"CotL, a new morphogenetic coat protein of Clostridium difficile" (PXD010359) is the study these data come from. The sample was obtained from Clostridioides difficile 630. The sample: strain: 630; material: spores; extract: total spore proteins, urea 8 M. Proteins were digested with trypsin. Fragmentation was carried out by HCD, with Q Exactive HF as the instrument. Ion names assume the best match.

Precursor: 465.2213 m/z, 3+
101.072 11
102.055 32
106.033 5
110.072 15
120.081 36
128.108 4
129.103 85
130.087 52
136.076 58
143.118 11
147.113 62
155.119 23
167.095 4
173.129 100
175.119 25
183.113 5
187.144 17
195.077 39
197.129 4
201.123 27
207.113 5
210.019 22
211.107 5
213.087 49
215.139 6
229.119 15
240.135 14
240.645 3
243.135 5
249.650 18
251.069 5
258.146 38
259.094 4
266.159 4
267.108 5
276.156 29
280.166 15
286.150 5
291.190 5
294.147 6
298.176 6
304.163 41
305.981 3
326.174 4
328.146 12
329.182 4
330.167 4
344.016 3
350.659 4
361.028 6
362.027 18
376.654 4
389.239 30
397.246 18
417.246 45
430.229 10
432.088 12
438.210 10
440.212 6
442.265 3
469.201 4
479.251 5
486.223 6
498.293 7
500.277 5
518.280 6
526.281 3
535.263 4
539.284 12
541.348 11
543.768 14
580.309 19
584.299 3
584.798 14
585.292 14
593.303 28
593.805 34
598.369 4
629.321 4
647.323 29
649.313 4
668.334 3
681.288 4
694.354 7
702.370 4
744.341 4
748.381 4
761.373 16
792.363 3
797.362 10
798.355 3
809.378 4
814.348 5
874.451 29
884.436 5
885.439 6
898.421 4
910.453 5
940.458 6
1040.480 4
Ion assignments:
y1 175.119
y2 304.163
y3 417.246
y4 580.309
y5 694.354
y6 809.378
b3 438.210
b5++ 350.659
b6 814.348
y2-H2O 286.150
y6-NH3 792.363
immonium E 102.055
immonium H 110.072
immonium F 120.081
immonium Y 136.076
Candidate: DKH[Carbamidomethyl]FDNYIER - 40%; DK[Carbamidomethyl]HFDNYIER - 20%; [Carbamidomethyl]-DKHFDNYIER - 10%
Too few site-determining ions to place the modification firmly.
Precursor neutral mass: 1392.642 Da